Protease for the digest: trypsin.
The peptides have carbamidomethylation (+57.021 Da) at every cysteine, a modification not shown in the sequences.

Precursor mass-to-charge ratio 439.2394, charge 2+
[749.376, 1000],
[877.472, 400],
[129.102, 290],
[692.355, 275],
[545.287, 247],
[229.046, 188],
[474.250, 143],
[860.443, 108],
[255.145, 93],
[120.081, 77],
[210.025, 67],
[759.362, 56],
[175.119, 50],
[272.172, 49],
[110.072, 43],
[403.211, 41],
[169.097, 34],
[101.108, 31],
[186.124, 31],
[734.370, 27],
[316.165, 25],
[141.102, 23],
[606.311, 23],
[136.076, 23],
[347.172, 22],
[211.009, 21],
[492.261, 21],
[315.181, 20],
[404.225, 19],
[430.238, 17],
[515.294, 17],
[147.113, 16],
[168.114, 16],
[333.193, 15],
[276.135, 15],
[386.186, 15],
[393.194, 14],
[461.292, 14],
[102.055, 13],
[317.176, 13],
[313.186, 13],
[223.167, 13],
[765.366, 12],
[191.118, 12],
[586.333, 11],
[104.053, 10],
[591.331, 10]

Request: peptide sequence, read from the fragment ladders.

Precursor m/z = 439.2394, charge = 2+, neutral mass = 876.464 Da.

Here is the y series, read from the C-terminus and starting from water plus a proton (19.018):
y1 175.119: +156.101 = R
y2 272.172: +97.053 = P
y3 403.211: +131.039 = M
y4 474.250: +71.039 = A
y5 545.287: +71.037 = A
y6 692.355: +147.068 = F
y7 749.376: +57.021 = G
Final y -> MH+: 128.10 = K

b series read N-terminus first; origin at a proton (1.007):
b2 186.124: +185.117 = a gap that may be G + K (this step gives no order)
b3 333.193: +147.069 = F
b4 404.225: +71.032 = A
b6 606.311: +202.086 = a gap that may be A + M, or T + T (this step gives no order)
MH+ minus water minus the last b ion: 253.15 = a gap that may be P + R (this step gives no order)

The matching peptide is KGFAAMPR; 876.464 Da is its calculated mass.

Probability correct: 99%
Assigned peaks: 101.108 is a1, 104.053 is M immonium, 120.081 is F immonium, 168.114 is b2-H2O, 169.097 is b2-NH3, 175.119 is y1, 186.124 is b2, 255.145 is y2-NH3, 272.172 is y2, 276.135 is internal GFA, 315.181 is b3-H2O, 316.165 is b3-NH3, 333.193 is b3, 347.172 is internal GFAA, 386.186 is y3-NH3, 403.211 is y3, 404.225 is b4, 430.238 is parent-H2O 2+, 474.250 is y4, 545.287 is y5, 606.311 is b6, 692.355 is y6, 749.376 is y7, 877.472 is parent